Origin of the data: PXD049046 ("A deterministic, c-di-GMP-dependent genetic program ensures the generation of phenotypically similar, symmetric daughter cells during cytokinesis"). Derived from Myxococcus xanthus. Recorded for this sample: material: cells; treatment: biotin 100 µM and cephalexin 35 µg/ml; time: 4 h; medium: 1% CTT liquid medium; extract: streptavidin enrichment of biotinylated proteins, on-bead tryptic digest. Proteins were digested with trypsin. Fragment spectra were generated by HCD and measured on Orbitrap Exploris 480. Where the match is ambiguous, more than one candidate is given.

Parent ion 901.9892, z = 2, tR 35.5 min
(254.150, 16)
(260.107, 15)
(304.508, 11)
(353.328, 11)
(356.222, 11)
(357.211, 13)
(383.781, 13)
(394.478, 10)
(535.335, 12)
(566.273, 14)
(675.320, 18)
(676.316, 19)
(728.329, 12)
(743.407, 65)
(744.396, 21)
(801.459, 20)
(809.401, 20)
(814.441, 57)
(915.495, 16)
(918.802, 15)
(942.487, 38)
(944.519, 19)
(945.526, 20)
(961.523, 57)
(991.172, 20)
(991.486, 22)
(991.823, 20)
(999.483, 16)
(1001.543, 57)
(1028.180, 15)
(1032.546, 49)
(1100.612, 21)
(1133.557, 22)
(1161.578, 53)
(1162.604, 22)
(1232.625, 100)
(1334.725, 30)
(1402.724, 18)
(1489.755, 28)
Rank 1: TIVSGIAEAFAPEALTGR
Probability correct: 90%
Modifications: none; Theoretical neutral mass: 1801.9574 Da; Intensity explained: 43%; Protein match: Methionine--tRNA ligase (metG, Q1D8K2); Species: Myxococcus xanthus; Observed mass: 1801.964 Da; Residues whose order the peaks leave open: T1-V3, G5-I6, P12-R18
Peaks accounted for: 1232.625 = y12 | 743.407 = y7 | 961.523 = y9 | 814.441 = y8 | 1161.578 = y11 | 1032.546 = y10 | 1489.755 = y15 | 1402.724 = y14 | 357.211 = internal-IVSG